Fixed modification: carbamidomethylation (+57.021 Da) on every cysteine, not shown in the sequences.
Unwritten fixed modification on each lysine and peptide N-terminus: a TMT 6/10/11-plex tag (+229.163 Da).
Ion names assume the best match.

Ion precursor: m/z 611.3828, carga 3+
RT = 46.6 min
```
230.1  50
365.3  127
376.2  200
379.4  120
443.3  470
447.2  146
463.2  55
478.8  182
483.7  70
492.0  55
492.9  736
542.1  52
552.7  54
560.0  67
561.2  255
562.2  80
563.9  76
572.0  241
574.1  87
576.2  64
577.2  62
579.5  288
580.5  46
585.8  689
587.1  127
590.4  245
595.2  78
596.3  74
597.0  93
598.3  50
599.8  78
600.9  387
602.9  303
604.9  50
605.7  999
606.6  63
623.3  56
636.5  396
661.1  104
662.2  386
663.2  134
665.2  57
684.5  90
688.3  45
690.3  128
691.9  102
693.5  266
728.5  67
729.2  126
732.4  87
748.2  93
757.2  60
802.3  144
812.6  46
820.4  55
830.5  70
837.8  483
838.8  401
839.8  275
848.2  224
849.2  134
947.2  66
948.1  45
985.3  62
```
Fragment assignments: y1 at 376.2, b3^2 at 379.4, b4^2 at 443.3, y2 at 447.2, b5^2 at 492.9, y3 at 561.2, y3+i at 562.2, b6^2 at 585.8, b1 at 587.1, precursor-H2O^3 at 605.7, y9^2 at 623.3, b7^2 at 636.5, y4 at 662.2, y4+i at 663.2, b8-H2O^2 at 684.5, b8^2 at 693.5, y5 at 848.2, y5+i at 849.2
Best match: KGIQVWTNAK - 99%
Molecular formula: C76[13C]12H145N18[15N]3O20 | Calculated mass: 1831.1288 Da | Precursor mass error: -1.2 ppm | Share of listed intensity explained: 50% | Observed mass: 1831.127 Da | Residues whose order the peaks leave open: G2-I3

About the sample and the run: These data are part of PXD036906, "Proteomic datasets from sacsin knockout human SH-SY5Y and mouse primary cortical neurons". The sample material stems from Mus musculus. The proteins had been digested by trypsin. Fragment ions were generated by CID. The fragment scans are low resolution (about ±0.5 m/z).